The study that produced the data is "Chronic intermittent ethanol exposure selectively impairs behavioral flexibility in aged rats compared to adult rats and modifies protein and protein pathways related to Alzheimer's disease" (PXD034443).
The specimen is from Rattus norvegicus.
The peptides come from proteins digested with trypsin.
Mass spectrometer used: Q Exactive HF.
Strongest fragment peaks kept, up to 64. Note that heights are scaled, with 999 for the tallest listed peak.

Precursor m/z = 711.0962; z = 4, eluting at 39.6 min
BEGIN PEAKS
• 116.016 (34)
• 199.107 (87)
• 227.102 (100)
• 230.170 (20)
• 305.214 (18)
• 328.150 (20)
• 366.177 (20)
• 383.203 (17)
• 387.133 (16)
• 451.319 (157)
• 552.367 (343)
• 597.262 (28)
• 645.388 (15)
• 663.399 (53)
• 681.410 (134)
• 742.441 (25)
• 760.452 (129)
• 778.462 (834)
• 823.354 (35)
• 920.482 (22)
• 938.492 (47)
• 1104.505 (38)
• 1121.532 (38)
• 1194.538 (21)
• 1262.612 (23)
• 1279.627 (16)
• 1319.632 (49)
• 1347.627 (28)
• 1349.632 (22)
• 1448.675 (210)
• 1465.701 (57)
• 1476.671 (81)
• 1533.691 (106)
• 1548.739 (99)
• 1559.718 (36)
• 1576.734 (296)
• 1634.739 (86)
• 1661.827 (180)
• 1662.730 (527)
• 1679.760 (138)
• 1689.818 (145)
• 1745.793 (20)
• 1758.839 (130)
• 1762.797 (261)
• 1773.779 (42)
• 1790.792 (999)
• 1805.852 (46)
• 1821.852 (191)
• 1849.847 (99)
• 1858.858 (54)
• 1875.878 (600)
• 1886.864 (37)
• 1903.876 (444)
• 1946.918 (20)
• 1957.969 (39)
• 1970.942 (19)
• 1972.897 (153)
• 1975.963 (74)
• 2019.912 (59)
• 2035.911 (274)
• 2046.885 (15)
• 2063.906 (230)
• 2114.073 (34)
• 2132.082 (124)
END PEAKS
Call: [Acetyl]-GDPERPEAARPEEGEQLC[Carbamidomethyl]PETK[TMTpro]
ID confidence: high, 99%
Other candidates: -
Monoisotopic mass: 2840.3571 Da
Intensity explained: 73%
Cleavages seen: 13 of 21
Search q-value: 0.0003
Protein: ribonucleoside-diphosphate reductase (Rrm2b, D4ADQ1)
Residues: 2-23
Observed mass: 2840.356 Da
Stretches of unproven order: G1-R5, P6-E7, A8-R10, P11-E12
Ions assigned: y1 = 451.32 | y2 = 552.37 | y3 = 681.41 | y4 = 778.46 | y5 = 938.49 | b5 = 597.26 | b7 = 823.35 | b10 = 1121.53 | b12 = 1347.63 | b13 = 1476.67 | b14 = 1533.69 | b15 = 1662.73 | b16 = 1790.79 | b17 = 1903.88 | b18 = 2063.91 | y3-H2O = 663.40 | y4-H2O = 760.45 | y5-H2O = 920.48 | b10-NH3 = 1104.51 | b16-NH3 = 1773.78 | b17-NH3 = 1886.86 | b18-NH3 = 2046.89 | a12 = 1319.63 | a13 = 1448.68 | a15 = 1634.74 | a16 = 1762.80 | a17 = 1875.88 | a18 = 2035.91 | internal PE-CO = 199.11 | internal PE = 227.10 | internal PET = 328.15 | internal PER = 383.20 | internal C[Carbamidomethyl]PE = 387.13 | intact tag = 305.21